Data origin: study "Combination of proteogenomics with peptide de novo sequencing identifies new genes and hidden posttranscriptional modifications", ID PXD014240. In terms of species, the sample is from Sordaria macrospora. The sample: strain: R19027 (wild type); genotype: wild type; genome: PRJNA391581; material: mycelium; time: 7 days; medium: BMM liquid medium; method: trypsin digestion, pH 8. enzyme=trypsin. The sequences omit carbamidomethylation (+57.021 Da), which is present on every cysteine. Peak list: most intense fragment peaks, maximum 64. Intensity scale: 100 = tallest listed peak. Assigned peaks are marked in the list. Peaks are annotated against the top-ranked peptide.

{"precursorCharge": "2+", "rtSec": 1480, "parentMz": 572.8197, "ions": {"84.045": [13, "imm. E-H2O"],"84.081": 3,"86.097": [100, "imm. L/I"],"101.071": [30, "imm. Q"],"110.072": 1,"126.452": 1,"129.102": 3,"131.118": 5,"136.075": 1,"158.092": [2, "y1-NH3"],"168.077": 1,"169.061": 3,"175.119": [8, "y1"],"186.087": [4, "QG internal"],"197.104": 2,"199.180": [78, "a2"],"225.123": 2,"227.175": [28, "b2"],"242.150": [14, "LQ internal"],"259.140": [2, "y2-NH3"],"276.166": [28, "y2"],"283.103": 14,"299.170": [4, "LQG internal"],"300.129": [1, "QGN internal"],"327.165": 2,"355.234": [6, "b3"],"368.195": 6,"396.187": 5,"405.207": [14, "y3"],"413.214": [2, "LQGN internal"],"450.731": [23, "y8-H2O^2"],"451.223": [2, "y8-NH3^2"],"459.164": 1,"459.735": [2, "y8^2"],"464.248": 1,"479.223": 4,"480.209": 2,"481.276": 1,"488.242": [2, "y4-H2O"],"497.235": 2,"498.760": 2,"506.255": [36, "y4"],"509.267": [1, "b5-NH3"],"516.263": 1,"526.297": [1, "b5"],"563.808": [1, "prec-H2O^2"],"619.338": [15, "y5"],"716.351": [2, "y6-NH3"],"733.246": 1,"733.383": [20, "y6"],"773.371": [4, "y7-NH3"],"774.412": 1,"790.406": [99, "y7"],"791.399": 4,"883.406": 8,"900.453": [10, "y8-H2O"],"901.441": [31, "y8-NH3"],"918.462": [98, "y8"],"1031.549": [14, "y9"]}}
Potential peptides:
1. ILQGNLTETR	99%
Modified residues: none; Mass error: +0.1 ppm; Intensity explained: 90%; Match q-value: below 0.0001; From protein: Cysteine dioxygenase (SMACR_04752, A0A8S9A714); Neutral mass: 1143.625 Da; Residues whose order the peaks leave open: none